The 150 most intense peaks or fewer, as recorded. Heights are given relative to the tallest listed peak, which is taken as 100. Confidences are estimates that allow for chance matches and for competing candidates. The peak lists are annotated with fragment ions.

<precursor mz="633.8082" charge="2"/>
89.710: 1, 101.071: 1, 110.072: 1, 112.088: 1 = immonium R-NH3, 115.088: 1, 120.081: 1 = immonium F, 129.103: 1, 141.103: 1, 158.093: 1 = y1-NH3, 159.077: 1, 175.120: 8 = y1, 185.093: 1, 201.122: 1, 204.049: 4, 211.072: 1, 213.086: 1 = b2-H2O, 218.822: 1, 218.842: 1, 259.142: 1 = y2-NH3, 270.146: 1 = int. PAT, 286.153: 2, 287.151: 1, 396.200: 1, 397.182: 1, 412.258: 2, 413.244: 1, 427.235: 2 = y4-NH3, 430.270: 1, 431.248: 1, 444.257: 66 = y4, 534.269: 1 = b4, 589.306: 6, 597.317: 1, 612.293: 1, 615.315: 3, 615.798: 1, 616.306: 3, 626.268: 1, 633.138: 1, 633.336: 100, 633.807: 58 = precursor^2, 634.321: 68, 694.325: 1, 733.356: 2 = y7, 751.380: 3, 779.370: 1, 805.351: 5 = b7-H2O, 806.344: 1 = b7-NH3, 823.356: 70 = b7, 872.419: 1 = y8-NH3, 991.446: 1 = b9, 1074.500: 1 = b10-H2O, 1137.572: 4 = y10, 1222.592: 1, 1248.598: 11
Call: ETFRSSDPATR (0.98)
Molecular formula: C52H83N17O20 | Calculated mass: 1265.6000 Da | Precursor mass error: +1.4 ppm | Intensity explained: 50% | Bond coverage: 5 of 10 | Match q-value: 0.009 | Protein: DNA replication ATP-dependent helicase/nuclease DNA2 (DNA2, P51530) | Protein positions: 144-154 | Protein's organism: Homo sapiens | Neutral mass: 1265.602 Da | Stretches of unproven order: T2-R4, S5-D7, P8-A9

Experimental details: Biological source: Homo sapiens. The workflow contained no protease digestion step. MS instrument: orbitrap.